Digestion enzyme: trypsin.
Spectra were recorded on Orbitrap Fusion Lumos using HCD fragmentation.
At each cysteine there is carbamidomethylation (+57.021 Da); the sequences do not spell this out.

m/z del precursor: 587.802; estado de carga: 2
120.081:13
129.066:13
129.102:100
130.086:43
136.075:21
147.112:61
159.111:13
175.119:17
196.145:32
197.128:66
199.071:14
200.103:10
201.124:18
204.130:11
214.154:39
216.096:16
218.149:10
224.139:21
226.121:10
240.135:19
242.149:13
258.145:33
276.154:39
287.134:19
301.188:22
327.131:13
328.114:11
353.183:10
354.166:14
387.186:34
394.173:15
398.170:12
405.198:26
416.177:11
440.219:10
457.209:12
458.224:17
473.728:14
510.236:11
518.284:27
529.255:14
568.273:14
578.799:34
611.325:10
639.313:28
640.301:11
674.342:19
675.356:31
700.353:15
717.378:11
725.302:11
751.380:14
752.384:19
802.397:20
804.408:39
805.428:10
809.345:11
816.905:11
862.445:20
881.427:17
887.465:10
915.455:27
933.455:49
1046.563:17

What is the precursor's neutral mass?
From (m/z − 1.00728) × 2 we get 1173.589 Da.

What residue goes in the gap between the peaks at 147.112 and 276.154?
Subtraction gives 129.042, which matches the residue mass of glutamate (E) (129.043).

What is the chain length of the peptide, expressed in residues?
Its length is 10 residues.

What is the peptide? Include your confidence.
1) QLESQALEEK 99%

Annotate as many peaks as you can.
129.102 y1-H2O
147.112 y1
933.455 y8
130.086 y1-NH3
214.154 a2
804.408 y7
276.154 y2
578.799 parent-H2O++
387.186 y3-H2O
258.145 y2-H2O
639.313 b6-H2O
518.284 y4
405.198 y3
224.139 b2-H2O
287.134 internal SQA
752.384 b7-H2O
881.427 b8-H2O
458.224 b4
216.096 internal SQ
700.353 y6-NH3
568.273 b5-H2O
354.166 b3-NH3
242.149 b2
717.378 y6
416.177 internal ESQA
640.301 b6-NH3
353.183 b3-H2O
440.219 b4-H2O
200.103 internal QA

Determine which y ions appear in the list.
y1, y2, y3, y4, y6, y7 and y8.

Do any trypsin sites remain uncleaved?
None present.